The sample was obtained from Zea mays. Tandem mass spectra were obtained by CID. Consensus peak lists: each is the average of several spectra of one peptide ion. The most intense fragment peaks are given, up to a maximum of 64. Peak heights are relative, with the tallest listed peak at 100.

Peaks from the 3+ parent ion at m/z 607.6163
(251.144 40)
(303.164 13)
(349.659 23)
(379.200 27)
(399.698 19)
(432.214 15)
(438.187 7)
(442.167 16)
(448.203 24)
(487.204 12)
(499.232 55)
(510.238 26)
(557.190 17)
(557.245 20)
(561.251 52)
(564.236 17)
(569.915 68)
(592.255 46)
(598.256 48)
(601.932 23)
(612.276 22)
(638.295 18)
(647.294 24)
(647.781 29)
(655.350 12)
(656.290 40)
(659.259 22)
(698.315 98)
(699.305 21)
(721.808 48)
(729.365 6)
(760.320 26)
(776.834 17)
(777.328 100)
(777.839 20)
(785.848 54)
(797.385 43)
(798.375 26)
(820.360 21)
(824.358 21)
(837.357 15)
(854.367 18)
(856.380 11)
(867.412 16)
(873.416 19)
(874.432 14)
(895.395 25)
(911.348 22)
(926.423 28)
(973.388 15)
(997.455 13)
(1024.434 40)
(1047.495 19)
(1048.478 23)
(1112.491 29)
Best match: LHQMQADAEVHEEQR (0.99)
Modified residues: none | Bond coverage: 12 of 14 | Stretches of unproven order: E13-R15
Fragment annotation: y13-NH3²⁺ at 777.328, y5 at 698.315, y14³⁺ at 569.915, y8²⁺ at 499.232, y13²⁺ at 785.848, y4 at 561.251, y12²⁺ at 721.808, y10²⁺ at 592.255, y6 at 797.385, y11²⁺ at 656.290, b9 at 1024.434, b2 at 251.144, y11-NH3²⁺ at 647.781, y9 at 1112.491, y7 at 926.423, b3 at 379.200, b4 at 510.238, b8 at 895.395, y11-H2O²⁺ at 647.294, b8²⁺ at 448.203, prec-NH3³⁺ at 601.932, y5²⁺ at 349.659, b7 at 824.358, y13-NH3²⁺ M+1 at 777.839, y14²⁺ at 854.367, b5 at 638.295, y13-H2O²⁺ at 776.834, a8 at 867.412, y3 at 432.214, y8 at 997.455